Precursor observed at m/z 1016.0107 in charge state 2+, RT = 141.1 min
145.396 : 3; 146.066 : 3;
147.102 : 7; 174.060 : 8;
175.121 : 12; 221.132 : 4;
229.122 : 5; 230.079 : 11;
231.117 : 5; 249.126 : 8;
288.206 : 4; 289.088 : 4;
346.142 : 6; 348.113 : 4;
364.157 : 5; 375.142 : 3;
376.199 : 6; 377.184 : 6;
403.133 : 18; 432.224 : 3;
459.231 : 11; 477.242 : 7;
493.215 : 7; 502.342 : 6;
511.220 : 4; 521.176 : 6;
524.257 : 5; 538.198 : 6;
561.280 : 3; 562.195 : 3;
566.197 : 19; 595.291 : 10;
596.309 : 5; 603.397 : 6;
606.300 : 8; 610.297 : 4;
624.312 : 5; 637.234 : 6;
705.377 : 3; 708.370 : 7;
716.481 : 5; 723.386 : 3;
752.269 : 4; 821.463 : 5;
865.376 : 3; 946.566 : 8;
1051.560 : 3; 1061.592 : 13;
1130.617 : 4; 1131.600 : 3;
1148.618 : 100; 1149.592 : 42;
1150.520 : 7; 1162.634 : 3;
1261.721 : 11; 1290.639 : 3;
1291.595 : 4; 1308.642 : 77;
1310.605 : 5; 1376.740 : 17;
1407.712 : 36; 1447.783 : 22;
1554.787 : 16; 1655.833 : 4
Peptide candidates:
#1 LDFTFVC(cam)PTEIIAFSDR - high, 99%
Modified residues: carbamidomethylation on C7 | Error: +12.3 ppm | Explained intensity: 51% | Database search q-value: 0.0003 | Protein match: Peroxiredoxin-1 (PRDX1, Q06830) | Location: 46-62 | Protein's organism: Homo sapiens
Peak assignments:
y1 +R: 175.12
y3 +SD: 377.18
y4 +F: 524.26
y5 +A: 595.29
y6 +I: 708.37
y7 +I: 821.46
y9 +TE: 1051.56
y10 +P: 1148.62
y11 +C(cam): 1308.64
y12 +V: 1407.71
y13 +F: 1554.79
y14 +T: 1655.83
b2 +LD: 229.12
b4 +FT: 477.24
b5 +F: 624.31
b6 +V: 723.39
y11-H2O: 1290.64
b4-H2O: 459.23
b5-H2O: 606.30
b6-H2O: 705.38
internal-DFT-H2O: 346.14
internal-DFT: 364.16

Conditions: The sample analysed here came from Homo sapiens. The sample: strain: HK-2; material: cells. Digestion enzyme: trypsin. Note that the data were acquired on Q Exactive with HCD fragmentation.